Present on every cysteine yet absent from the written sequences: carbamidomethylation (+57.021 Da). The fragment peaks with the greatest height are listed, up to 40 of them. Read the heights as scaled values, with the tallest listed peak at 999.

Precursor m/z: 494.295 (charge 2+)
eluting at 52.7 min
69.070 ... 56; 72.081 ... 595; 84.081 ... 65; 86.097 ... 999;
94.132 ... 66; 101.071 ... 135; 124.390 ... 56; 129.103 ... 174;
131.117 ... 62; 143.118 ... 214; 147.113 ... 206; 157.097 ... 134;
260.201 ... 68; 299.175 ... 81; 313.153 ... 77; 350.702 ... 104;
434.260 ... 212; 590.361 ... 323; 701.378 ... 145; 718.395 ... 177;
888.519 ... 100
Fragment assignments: imm(V) 72.081, imm(K-NH3) 84.081, imm(L/I) 86.097, imm(Q) 101.071, a2 129.103, y1 147.113, b2 157.097, y2 260.201, y7-H2O²⁺ 350.702, y4 434.260, y6 590.361, y7-NH3 701.378, y7 718.395, y9 888.519
Assignment: VGIQGVSSIK
Estimated confidence: 99%
Other possibilities: none in contention
Intensity explained: 85%
Protein: Oligopeptide-binding protein AliB (aliB, P0A4G0)
Protein positions: 445-454
Species: Streptococcus pneumoniae
Order taken from the database: G5-V6

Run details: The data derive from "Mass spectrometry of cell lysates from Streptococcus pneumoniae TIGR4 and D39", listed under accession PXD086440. Organisms in this study: Streptococcus pneumoniae TIGR4 and Streptococcus pneumoniae D39. Filtered lysates separated on Superdex 75 SEC; fractions 4-5 concentrated (10 kDa cutoff), run on 12% SDS-PAGE, Coomassie-stained bands excised and trypsin-digested; LC-MS/MS on Q Exactive HF. Proteolysis was carried out with trypsin. The data come from Q Exactive HF.